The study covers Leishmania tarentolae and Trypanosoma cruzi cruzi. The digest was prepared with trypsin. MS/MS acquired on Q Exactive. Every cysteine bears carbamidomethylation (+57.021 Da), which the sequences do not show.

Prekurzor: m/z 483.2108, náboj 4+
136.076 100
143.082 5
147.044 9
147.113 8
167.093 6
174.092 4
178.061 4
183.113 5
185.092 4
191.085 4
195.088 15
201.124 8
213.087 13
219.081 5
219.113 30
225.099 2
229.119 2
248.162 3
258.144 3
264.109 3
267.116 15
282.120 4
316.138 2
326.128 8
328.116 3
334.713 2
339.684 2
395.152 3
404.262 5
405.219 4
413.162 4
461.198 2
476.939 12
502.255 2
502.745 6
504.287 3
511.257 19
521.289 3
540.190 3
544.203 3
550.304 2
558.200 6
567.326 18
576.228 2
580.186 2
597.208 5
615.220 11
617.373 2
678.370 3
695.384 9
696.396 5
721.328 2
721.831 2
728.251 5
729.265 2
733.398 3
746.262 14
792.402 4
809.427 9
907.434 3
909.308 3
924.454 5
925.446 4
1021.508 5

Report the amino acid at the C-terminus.
Lysine [K].

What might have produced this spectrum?
1) YMGHSMSDPDNQYRTK [confident, 99%]

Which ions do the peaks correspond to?
- y1 +K, 147.113
- y2 +T, 248.162
- y3 +R, 404.262
- y4 +Y, 567.326
- y5 +Q, 695.384
- y6 +N, 809.427
- y6^2, 405.219
- y7 +D, 924.454
- y8 +P, 1021.508
- y8^2, 511.257
- y12^2, 721.328
- b5, 576.228
- y4-17, 550.304
- y5-17^2, 339.684
- y6-17, 792.402
- y7-17, 907.434
- y8-18^2, 502.255
- y8-17^2, 502.745
- a2, 267.116
- int(GH-28), 167.093
- int(DP-28), 185.092
- int(SM-28), 191.085
- int(GH), 195.088
- int(DP), 213.087
- int(SM), 219.081
- int(HS), 225.099
- int(GHS-18), 264.109
- int(GHS), 282.120
- int(MGH), 326.128
- int(DPD), 328.116
- int(MGHS), 413.162
- imm. Y, 136.076
- y12^2+i, 721.831

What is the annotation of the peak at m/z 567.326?
m/z 567.326 = y4; the last 4 residues (YRTK), charge 1+.

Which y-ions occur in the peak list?
y1, y2, y3, y4, y5, y6, y7, y8 and y12.